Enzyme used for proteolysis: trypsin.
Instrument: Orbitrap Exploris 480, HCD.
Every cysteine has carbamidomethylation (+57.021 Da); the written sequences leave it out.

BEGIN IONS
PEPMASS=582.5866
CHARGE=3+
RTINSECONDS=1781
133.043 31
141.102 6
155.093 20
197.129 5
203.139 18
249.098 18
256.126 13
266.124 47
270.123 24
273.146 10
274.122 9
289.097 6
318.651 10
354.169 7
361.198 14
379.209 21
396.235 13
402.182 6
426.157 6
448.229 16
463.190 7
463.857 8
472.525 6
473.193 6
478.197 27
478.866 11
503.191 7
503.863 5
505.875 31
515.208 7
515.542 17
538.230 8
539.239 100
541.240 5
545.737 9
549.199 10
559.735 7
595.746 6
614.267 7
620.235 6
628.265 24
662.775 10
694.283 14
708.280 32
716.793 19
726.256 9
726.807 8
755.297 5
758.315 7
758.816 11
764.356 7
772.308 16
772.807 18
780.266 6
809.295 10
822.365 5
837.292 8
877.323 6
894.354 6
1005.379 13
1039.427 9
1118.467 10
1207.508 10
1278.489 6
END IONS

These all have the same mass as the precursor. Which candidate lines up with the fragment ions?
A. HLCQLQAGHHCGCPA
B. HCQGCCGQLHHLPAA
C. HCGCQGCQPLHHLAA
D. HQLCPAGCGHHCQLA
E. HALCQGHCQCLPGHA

Answer: D
Matching b and y ions: 3 for A, 1 for B, 0 for C, 16 for D and 0 for E.

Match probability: 0.99
Annotation: imm(C(cam)) = 133.04; y(2) = 203.14; b(2)-NH3 = 249.10; b(2) = 266.12; b(4)^2 = 270.12; int LC = 274.12; int CQ = 289.10; b(5)^2 = 318.65; b(6)^2 = 354.17; b(3)-H2O = 361.20; b(3) = 379.21; int QLC = 402.18; int HCQ = 426.16; b(4) = 539.24; b(10)^2 = 559.74; y(11)-NH3^2 = 595.75; b(11)^2 = 628.27; b(12)^2 = 708.28; b(7) = 764.36; b(13)^2 = 772.31; b(13)^2 isotope = 772.81; y(7) = 822.37; y(9) = 1039.43; b(10) = 1118.47; y(11) = 1207.51